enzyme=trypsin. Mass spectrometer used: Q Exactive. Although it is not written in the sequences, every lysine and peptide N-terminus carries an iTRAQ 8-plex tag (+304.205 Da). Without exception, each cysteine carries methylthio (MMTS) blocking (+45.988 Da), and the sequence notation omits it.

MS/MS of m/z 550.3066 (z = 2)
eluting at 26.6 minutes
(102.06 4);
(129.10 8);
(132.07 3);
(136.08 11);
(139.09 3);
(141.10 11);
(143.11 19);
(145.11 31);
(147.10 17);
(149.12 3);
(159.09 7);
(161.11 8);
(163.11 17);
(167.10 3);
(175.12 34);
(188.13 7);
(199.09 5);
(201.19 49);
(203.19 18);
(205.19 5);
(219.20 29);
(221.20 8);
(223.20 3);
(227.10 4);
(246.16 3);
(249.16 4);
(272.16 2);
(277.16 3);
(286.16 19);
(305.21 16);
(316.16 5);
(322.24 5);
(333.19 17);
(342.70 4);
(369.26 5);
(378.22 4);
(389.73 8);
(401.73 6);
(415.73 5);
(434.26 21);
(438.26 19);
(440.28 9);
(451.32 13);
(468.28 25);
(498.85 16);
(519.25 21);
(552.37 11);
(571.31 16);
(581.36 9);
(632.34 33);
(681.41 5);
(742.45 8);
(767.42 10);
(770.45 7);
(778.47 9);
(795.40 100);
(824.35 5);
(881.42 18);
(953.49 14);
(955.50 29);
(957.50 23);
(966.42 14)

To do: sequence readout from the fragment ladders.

The precursor, m/z 550.3066 with charge state 2+, has neutral mass 1098.599 Da.

With water plus a proton (19.018) as the starting point, the y ladder from the C-terminus reads:
y1 175.12: +156.10 = R
y2 246.16: +71.04 = A
y3 333.19: +87.03 = S
y? 519.25: +186.06 = possibly W, or A + D, or E + G (order not shown)
y? 632.34: +113.09 = L/I
Between the last y ion and the whole peptide (MH+): 467.27 = Y with the terminal +304.21

b ions read from the N-terminal end; the starting point is a proton (1.007):
b1 468.28: +467.27 = Y with the terminal +304.21
b2 581.36: +113.08 = L/I
b? 767.42: +186.06 = possibly W, or A + D, or E + G (order not shown)
Delta mass, final b ion to full peptide (MH+ minus water): 314.18 = a stretch that the mass alone does not identify

The steps fix YL<186.06>SAR, where a mass stands for residues that they leave open. Mass does not tell L from I, so L stands for either.

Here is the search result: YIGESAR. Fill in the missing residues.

GE accounts for the 186.06 gap (calc. 186.064).
Its calculated mass is 1098.598 Da, and the precursor gives 1098.599.

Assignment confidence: 95%
Marked peaks: 136.08: imm. Y, 175.12: y(1), 246.16: y(2), 305.21: tag ion, 316.16: y(3)-NH3, 333.19: y(3), 440.28: a(1), 468.28: b(1), 519.25: y(5), 581.36: b(2), 632.34: y(6), 767.42: b(4)